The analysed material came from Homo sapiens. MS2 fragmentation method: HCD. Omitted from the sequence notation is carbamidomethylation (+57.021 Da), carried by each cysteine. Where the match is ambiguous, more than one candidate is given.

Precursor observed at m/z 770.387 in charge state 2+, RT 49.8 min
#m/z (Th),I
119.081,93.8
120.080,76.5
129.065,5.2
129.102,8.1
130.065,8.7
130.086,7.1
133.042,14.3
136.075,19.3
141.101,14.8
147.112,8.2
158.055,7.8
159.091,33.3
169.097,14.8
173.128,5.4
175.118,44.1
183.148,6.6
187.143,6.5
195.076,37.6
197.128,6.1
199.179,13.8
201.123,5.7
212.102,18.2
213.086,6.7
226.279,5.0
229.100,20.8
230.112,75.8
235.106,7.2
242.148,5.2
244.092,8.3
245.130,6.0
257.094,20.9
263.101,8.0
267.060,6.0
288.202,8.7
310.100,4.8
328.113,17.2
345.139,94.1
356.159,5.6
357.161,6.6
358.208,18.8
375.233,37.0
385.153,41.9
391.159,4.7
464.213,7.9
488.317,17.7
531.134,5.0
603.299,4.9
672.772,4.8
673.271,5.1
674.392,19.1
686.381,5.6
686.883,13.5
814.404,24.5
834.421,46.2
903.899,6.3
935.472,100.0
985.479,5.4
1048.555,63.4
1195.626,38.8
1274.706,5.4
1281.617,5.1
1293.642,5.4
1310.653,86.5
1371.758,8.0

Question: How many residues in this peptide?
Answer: A total of 12 residues.

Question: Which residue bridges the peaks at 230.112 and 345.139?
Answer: Taking the difference yields 115.027, in agreement with aspartate (D), residue mass 115.027.

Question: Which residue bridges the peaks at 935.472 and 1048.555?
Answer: The gap is 113.083, which matches leucine or isoleucine (L/I), residue mass 113.084.

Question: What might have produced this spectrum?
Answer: TQDFLTCWLSIR 99%

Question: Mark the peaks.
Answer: 120.080 -> imm. F, 133.042 -> imm. C(cam), 159.091 -> imm. W, 173.128 -> int LS-CO, 175.118 -> y1, 201.123 -> int LS, 212.102 -> b2-H2O, 213.086 -> b2-NH3, 230.112 -> b2, 235.106 -> int DF-CO, 244.092 -> int QD, 263.101 -> int DF, 288.202 -> y2, 328.113 -> b3-NH3, 345.139 -> b3, 358.208 -> y3-NH3, 375.233 -> y3, 391.159 -> int QDF, 488.317 -> y4, 674.392 -> y5, 834.421 -> y6, 935.472 -> y7, 1048.555 -> y8, 1195.626 -> y9, 1310.653 -> y10

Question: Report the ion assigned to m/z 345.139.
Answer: m/z 345.139 = b3; the first 3 residues (TQD), charge 1+.